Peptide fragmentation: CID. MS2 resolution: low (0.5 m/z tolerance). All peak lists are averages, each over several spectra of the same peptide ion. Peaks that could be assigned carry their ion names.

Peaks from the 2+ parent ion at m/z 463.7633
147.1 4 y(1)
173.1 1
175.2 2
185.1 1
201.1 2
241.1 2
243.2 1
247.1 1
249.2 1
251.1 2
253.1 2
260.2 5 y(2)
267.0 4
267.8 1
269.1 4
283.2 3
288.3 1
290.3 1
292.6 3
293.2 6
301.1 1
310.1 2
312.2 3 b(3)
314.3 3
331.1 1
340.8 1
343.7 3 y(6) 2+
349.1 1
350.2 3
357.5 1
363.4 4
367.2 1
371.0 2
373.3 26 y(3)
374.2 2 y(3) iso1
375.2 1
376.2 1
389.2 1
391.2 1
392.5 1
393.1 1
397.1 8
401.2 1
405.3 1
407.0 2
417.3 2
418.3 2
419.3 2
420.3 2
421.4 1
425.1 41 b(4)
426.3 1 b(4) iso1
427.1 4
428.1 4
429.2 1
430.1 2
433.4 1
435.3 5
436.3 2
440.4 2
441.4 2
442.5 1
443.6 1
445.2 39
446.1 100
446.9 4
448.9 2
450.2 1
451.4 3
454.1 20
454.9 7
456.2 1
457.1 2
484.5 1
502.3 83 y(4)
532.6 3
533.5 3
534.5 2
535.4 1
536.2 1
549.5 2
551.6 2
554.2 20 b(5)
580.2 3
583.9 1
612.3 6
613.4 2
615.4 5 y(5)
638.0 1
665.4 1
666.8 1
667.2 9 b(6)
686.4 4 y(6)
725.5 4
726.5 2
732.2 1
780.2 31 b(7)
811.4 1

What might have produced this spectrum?
Q[Gln->pyro-Glu]EALELIK
Confidence: 0.99
Other candidates: none

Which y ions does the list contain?
y1, y2, y3, y4, y5 and y6.

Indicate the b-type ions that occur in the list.
b3, b4, b5, b6 and b7.

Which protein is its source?
Complement C3 (C3, P01026), residues 1043 to 1050.